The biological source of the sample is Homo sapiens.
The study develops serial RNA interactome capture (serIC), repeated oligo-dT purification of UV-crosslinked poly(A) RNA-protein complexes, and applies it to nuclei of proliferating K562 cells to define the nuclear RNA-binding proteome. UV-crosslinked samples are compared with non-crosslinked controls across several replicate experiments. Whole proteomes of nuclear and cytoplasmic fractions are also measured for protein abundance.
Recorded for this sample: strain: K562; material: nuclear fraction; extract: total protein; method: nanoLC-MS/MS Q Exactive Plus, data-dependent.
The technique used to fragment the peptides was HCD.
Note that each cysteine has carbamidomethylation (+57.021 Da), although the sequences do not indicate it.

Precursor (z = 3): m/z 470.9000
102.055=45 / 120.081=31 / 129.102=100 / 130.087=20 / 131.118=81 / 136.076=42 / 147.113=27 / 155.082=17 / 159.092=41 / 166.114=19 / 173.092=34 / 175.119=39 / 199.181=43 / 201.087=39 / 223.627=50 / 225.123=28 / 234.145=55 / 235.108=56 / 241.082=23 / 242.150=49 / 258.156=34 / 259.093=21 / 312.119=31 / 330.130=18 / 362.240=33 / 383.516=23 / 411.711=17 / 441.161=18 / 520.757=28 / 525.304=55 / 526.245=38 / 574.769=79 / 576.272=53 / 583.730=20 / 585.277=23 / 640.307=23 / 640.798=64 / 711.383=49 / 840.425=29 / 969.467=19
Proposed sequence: LQEAEEWYKSK (confident)
Elemental formula: C64H95N15O21 | Theoretical neutral mass: 1409.6827 Da | Share of listed intensity explained: 64% | Order not fixed by the main ion series: L1-Q2
Fragment assignments: 147.113 [y1]; 234.145 [y2]; 362.240 [y3]; 525.304 [y4]; 711.383 [y5]; 840.425 [y6]; 969.467 [y7]; 520.757 [y8++]; 585.277 [y9++]; 242.150 [b2]; 129.102 [y1-H2O]; 130.087 [y1-NH3]; 411.711 [y6-H2O++]; 576.272 [y9-H2O++]; 640.307 [y10-H2O++]; 640.798 [y10-NH3++]; 225.123 [b2-NH3]; 173.092 [internal-EA-CO]; 201.087 [internal-EA]; 241.082 [internal-EE-H2O]; 259.093 [internal-EE]; 312.119 [internal-EAE-H2O]; 330.130 [internal-EAE]; 102.055 [E immonium]; 136.076 [Y immonium]; 159.092 [W immonium]